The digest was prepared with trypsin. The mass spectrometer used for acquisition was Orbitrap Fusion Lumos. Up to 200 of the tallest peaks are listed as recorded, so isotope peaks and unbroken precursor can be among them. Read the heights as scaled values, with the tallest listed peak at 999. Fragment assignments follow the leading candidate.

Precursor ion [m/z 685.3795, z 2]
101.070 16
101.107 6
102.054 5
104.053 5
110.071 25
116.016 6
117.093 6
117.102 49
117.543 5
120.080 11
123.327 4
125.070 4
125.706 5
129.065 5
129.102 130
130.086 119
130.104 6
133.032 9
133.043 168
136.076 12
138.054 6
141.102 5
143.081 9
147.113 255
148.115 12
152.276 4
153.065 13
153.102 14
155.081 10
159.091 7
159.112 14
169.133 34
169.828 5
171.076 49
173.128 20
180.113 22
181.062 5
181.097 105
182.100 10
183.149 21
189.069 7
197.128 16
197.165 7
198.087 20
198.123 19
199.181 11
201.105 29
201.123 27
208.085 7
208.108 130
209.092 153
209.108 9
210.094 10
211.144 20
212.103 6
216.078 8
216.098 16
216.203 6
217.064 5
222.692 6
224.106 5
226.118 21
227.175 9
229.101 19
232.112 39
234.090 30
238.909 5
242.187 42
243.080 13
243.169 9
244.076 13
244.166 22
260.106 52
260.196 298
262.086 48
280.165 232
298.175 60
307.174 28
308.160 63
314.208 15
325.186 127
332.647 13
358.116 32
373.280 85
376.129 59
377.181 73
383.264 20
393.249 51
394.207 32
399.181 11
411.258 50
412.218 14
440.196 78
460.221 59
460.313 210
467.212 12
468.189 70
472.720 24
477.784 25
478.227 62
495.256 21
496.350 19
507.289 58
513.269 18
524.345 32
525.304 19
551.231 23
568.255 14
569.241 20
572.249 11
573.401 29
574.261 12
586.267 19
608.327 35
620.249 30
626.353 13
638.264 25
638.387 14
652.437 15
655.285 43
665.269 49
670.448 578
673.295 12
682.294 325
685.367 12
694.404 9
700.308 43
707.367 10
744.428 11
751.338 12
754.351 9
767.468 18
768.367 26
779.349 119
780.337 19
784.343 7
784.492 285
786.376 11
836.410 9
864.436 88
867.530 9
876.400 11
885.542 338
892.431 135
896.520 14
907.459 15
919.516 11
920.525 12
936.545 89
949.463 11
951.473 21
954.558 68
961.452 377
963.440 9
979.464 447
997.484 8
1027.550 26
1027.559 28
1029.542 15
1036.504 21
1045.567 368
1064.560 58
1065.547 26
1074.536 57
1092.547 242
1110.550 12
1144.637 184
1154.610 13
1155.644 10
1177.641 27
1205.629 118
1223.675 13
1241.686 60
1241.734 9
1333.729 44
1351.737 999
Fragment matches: a1 101.070, imm K 101.107, y1-18 129.102, y1-17 130.086, y1-18 13C 130.104, imm C(cam) 133.043, y1 147.113, y1 13C 148.115, PV-28 internal 169.133, LS-28 internal 173.128, PL-28 internal 183.149, PV internal 197.128, TN-18 internal 198.087, a2 198.123, IL-28 internal 199.181, LS internal 201.123, b2-18 208.108, b2-17 209.092, b2-17 13C 210.094, PL internal 211.144, NP internal 212.103, TN internal 216.098, b2 226.118, IL internal 227.175, VC[Carbamidomethyl]-28 internal 232.112, C[Carbamidomethyl]T-28 internal 234.090, y2-18 242.187, y2-17 243.169, C[Carbamidomethyl]T-18 internal 244.076, VC[Carbamidomethyl] internal 260.106, y2 260.196, C[Carbamidomethyl]T internal 262.086, PLS-18 internal 280.165, PLS internal 298.175, b3-18 307.174, b3-17 308.160, LSI internal 314.208, b3 325.186, C[Carbamidomethyl]TN-18 internal 358.116, y3 373.280, C[Carbamidomethyl]TN internal 376.129, PLSI internal 411.258, NPLS internal 412.218, y4 460.313, b4-17 468.189, PLSIL internal 524.345, b5-18 568.255, b5-17 569.241, PVC[Carbamidomethyl]TN internal 572.249, y5 573.401, b5 586.267, y6-18 652.437, y6 670.448, b6-18 682.294, b6 700.308, y7-17 767.468, b7-18 779.349, b7-17 780.337, y7 784.492, y8-18 867.530, y8 885.542, b8-18 892.431, b9-18 979.464, b9 997.484, y9-18 1027.559, y9 1045.567, b10-18 1092.547, b10 1110.550, y10 1144.637, b11-18 1205.629, y11-18 1223.675, y11 1241.686
Proposed peptide: QPVC[Carbamidomethyl]TNPLSILK, very strong
Mods: carbamidomethylation on C4; Elemental formula: C60H104N16O18S; Share of listed intensity explained: 64%; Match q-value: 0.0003; Neutral mass: 1368.744 Da; Order taken from the database: none